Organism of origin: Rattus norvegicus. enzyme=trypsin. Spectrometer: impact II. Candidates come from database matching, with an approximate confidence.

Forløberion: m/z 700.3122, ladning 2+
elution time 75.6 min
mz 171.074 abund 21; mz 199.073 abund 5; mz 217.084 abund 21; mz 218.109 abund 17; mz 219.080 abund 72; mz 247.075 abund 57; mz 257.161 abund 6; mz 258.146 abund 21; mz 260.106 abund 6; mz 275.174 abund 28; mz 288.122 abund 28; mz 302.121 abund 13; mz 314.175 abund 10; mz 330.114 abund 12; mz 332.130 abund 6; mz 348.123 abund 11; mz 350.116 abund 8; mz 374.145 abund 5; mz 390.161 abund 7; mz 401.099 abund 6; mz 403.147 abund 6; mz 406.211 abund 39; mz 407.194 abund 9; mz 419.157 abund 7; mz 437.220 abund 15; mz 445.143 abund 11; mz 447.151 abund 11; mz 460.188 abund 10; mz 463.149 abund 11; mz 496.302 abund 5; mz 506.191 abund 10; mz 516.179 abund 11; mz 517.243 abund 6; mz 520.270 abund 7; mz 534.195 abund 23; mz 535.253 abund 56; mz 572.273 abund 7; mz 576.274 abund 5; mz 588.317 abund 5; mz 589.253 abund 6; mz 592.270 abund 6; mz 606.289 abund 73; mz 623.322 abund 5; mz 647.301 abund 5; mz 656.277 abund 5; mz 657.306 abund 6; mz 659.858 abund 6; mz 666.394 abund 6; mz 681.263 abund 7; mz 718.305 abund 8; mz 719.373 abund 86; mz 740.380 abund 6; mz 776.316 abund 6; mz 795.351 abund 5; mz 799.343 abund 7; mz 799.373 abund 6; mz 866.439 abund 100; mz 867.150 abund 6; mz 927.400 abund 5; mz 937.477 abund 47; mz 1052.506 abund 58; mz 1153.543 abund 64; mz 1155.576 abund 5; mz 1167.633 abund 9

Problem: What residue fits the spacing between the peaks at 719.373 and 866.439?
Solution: The spacing of 147.066 matches phenylalanine (F), whose residue mass is 147.068.

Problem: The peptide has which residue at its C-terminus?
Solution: That is lysine (K).

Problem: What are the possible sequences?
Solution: DMTDAFLAEMQK
Est. probability: 0.99
Other candidates: none

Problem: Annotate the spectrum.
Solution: 199.073 internal TD-H2O, 217.084 internal TD, 219.080 a2, 247.075 b2, 257.161 y2-H2O, 258.146 y2-NH3, 260.106 internal MQ, 275.174 y2, 330.114 b3-H2O, 332.130 internal AEM, 348.123 b3, 406.211 y3, 419.157 internal MTDA, 445.143 b4-H2O, 460.188 internal AEMQ, 463.149 b4, 516.179 b5-H2O, 517.243 y4-H2O, 535.253 y4, 606.289 y5, 681.263 b6, 719.373 y6, 776.316 b7-H2O, 866.439 y7, 937.477 y8, 1052.506 y9, 1153.543 y10